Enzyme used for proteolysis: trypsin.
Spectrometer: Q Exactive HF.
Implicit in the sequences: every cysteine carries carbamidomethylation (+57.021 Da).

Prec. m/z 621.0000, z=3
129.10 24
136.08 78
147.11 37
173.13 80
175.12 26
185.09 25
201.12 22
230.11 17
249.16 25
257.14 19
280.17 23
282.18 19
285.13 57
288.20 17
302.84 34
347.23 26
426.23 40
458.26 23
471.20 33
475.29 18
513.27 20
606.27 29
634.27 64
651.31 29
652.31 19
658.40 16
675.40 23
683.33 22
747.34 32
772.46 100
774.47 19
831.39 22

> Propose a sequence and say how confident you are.
FHADYLTQIPSIQSIK
Certainty: 0.99

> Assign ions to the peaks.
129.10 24 y1-H2O
136.08 78 Imm-Y
147.11 37 y1
173.13 80 int SI-CO
175.12 26 none
185.09 25 int PS
201.12 22 int SI
230.11 17 int TQ
249.16 25 none
257.14 19 a2
280.17 23 none
282.18 19 none
285.13 57 b2
288.20 17 none
302.84 34 none
347.23 26 y3
426.23 40 int QIPS
458.26 23 y4-NH3
471.20 33 b4
475.29 18 y4
513.27 20 int PSIQS
606.27 29 none
634.27 64 b5
651.31 29 none
652.31 19 none
658.40 16 none
675.40 23 y6
683.33 22 none
747.34 32 b6
772.46 100 y7
774.47 19 none
831.39 22 none

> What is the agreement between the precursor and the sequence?
The theoretical m/z is 621.0000, which gives an error of 0.0 ppm.

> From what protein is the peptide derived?
AsnC-family transcriptional regulator (PMI1431, B4EX66, Proteus mirabilis), residues 123 to 138.

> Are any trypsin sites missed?
It has none.

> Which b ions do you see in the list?
b2, b4, b5 and b6.